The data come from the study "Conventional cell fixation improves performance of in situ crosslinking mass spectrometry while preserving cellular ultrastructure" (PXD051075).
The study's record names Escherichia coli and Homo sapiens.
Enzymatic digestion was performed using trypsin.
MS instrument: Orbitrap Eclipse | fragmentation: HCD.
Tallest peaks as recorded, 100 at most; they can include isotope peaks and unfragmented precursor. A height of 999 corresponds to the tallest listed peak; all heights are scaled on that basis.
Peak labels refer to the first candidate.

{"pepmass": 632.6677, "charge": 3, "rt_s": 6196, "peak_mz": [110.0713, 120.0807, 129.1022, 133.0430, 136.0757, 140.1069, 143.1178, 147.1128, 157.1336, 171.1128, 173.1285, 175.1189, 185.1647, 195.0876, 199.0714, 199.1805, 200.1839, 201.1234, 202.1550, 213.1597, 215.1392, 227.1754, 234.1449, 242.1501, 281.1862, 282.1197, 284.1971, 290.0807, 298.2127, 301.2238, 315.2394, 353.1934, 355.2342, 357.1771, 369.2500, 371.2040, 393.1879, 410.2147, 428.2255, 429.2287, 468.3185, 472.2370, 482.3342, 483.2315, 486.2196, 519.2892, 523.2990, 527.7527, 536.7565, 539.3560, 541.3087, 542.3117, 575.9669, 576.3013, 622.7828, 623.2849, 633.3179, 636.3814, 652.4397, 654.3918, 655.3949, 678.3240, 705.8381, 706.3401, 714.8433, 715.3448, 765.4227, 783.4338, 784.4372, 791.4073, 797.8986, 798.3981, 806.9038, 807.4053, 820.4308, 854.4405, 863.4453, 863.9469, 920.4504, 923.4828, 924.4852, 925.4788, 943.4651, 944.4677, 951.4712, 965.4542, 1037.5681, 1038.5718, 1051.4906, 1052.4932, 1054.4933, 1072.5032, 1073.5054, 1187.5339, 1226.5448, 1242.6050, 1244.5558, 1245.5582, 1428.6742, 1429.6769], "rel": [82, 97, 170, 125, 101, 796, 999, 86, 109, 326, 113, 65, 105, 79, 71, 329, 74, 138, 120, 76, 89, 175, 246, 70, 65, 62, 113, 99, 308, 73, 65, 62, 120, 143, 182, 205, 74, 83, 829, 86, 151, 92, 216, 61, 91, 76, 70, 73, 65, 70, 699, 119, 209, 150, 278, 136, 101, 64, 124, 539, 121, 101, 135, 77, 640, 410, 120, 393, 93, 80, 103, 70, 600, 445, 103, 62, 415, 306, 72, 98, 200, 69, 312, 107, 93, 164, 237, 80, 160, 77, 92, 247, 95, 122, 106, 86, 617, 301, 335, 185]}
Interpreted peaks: 147.11 (y_1 +K), 234.14 (y_2 +S), 371.20 (y_3 +H), 428.23 (y_4 +G), 541.31 (y_5 +L), 654.39 (y_6 +L), 783.43 (y_7 +E), 943.47 (y_8 +C[Carbamidomethyl]), 472.24 (y_8^2+), 1072.50 (y_9 +E), 536.76 (y_9^2+), 1187.53 (y_10 +D), 1244.56 (y_11 +G), 622.78 (y_11^2+), 1428.67 (y_12 +K[Propionyl]), 714.84 (y_12^2+), 806.90 (y_13^2+ +K[Propionyl]), 863.45 (y_14^2+ +L), 575.97 (y_14^3+), 171.11 (b_2 +GI), 284.20 (b_3 +L), 468.32 (b_4 +K[Propionyl]), 652.44 (b_5 +K[Propionyl]), 355.23 (b_6^2+ +G), 1242.61 (b_10), 129.10 (y_1-H2O), 353.19 (y_3-H2O), 410.21 (y_4-H2O), 523.30 (y_5-H2O), 636.38 (y_6-H2O), 765.42 (y_7-H2O), 1054.49 (y_9-H2O), 527.75 (y_9-H2O^2+), 1226.54 (y_11-H2O), 705.84 (y_12-H2O^2+), 797.90 (y_13-H2O^2+), 854.44 (y_14-H2O^2+), 143.12 (a_2), 195.09 (internal-GH), 199.18 (internal-IL-CO), 227.18 (internal-IL), 242.15 (internal-K[Propionyl]G), 282.12 (internal-GHS), 290.08 (internal-EC[Carbamidomethyl]), 298.21 (internal-LK[Propionyl]), 357.18 (internal-K[Propionyl]GD), 369.25 (internal-K[Propionyl]K[Propionyl]), 482.33 (internal-LK[Propionyl]K[Propionyl]), 486.22 (internal-K[Propionyl]GDE), 539.36 (internal-LK[Propionyl]K[Propionyl]G), 110.07 (imm H), 133.04 (imm C(cam)), 200.18 (internal-IL-CO M+1), 429.23 (y_4 M+1), 542.31 (y_5 M+1), 576.30 (y_14^3+ M+1), 623.28 (y_11^2+ M+1), 655.39 (y_6 M+1), 706.34 (y_12-H2O^2+ M+1), 715.34 (y_12^2+ M+1), 784.44 (y_7 M+1), 798.40 (y_13-H2O^2+ M+1), 807.41 (y_13^2+ M+1), 863.95 (y_14^2+ M+1), 944.47 (y_8 M+1), 1073.51 (y_9 M+1), 1245.56 (y_11 M+1), 1429.68 (y_12 M+1)
Assignment: GILK[Propionyl]K[Propionyl]GDEC[Carbamidomethyl]ELLGHSK (confidence 0.90)
PTMs: propionylation on K4, propionylation on K5 and carbamidomethylation on C9
Elemental formula: C82H138N22O27S
Monoisotopic mass: 1894.9822 Da
Bonds covered: 14 of 15
Organism: Homo sapiens
Order not fixed by the main ion series: G1-I2